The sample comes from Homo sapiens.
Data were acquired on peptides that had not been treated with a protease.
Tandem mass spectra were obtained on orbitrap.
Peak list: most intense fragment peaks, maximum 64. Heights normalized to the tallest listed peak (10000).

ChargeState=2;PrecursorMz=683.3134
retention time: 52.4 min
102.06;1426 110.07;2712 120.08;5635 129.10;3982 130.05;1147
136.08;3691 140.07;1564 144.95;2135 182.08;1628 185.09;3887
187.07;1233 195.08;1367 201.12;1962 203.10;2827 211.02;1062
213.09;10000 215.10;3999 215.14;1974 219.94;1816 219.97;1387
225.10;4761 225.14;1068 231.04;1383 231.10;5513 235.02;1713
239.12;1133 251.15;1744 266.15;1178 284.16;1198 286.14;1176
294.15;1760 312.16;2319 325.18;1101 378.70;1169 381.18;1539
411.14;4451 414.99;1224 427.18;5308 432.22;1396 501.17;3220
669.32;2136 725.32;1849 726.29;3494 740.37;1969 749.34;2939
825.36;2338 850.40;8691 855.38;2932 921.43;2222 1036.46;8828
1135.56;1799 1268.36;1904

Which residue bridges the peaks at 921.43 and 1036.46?
For a gap of 115.03, the match is aspartate (D), with residue mass 115.03.

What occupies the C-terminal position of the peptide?
Tyrosine, Y.

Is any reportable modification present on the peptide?
Nope.

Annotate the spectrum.
182.08 [y1 +Y]; 432.22 [y3 +HI]; 749.34 [y6 +SET]; 850.40 [y7 +T]; 921.43 [y8 +A]; 1036.46 [y9 +D]; 231.10 [b2 +ET]; 213.09 [b2-H2O]; 312.16 [b3-H2O]; 427.18 [b4-H2O]; 102.06 [a1]; 203.10 [a2]; 187.07 [DA internal]; 201.12 [TV internal]; 215.10 [VD internal]; 239.12 [TH internal]; 251.15 [HI internal]; 286.14 [VDA internal]; 110.07 [imm H]; 136.08 [imm Y]

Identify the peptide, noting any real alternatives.
ETVDATSETHIY
ID confidence: near certain, 99%
Alternative assignments: none close

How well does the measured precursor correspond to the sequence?
Compared with the calculated m/z (683.3121), the error amounts to +1.9 ppm.

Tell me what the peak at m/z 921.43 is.
That's y8 at m/z 921.43, in other words the last 8 residues (ATSETHIY), charge 1+.

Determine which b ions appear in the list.
b2.

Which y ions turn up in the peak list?
y1, y3, y6, y7, y8 and y9.